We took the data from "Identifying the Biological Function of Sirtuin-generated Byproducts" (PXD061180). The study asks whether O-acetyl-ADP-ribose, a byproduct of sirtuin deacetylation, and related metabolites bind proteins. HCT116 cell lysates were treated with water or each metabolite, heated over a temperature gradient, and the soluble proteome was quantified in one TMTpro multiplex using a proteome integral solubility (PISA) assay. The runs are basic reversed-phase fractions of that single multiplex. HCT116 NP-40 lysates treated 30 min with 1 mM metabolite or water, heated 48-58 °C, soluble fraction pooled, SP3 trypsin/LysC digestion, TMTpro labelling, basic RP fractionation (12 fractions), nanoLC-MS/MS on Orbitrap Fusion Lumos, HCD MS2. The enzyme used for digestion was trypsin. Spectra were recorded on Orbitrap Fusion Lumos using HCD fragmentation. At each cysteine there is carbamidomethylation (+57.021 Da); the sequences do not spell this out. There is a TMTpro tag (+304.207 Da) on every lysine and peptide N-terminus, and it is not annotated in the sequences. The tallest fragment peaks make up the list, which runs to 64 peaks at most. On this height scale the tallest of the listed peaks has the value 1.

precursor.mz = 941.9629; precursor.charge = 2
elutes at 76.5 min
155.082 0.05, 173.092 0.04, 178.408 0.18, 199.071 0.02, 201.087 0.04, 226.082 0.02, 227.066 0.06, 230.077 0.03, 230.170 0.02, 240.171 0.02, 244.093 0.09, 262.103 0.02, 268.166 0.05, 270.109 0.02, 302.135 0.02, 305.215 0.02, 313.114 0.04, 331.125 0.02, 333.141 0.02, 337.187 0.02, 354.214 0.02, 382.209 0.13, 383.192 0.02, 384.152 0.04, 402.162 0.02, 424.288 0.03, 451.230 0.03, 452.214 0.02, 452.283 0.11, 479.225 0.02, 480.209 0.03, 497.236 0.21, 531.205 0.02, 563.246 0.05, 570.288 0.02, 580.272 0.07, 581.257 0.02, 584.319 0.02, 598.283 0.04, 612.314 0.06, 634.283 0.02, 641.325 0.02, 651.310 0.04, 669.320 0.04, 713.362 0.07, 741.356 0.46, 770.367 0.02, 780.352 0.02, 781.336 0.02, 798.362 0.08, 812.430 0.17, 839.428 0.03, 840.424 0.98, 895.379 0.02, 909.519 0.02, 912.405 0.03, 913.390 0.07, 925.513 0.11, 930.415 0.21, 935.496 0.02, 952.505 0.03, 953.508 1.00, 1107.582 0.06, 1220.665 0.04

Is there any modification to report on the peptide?
No modification to report.

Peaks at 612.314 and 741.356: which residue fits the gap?
Observed 129.042, residue mass 129.043, matched to glutamate (E).

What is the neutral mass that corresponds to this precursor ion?
Result 1881.911 Da; calc: (m/z − 1.00728) × 2.

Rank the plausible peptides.
FCEVIPGLNDTAEN
Reliability: 99%
Could also be: none in contention

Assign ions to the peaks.
int(PG)	155.082
int(TA)	173.092
int(AE)	201.087
int(ND)	230.077
y2-H2O	244.093
y2	262.103
int(IPG)	268.166
int(TAE)	302.135
cleaved tag	305.215
int(NDT-H2O)	313.114
int(NDT)	331.125
y3	333.141
int(PGLN)	382.209
int(NDTA)	402.162
a1	424.288
b1	452.283
int(PGLND)	497.236
y5-H2O	531.205
a2	584.319
int(PGLNDT)	598.283
b2	612.314
a3	713.362
b3	741.356
a4	812.430
b4	840.424
y9-H2O	912.405
y9-NH3	913.390
a5	925.513
y9	930.415
b5-H2O	935.496
b5	953.508
b7	1107.582
b8	1220.665

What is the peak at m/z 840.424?
At m/z 840.424 the ion is b4, which denotes the first 4 residues (FCEV), charge 1+.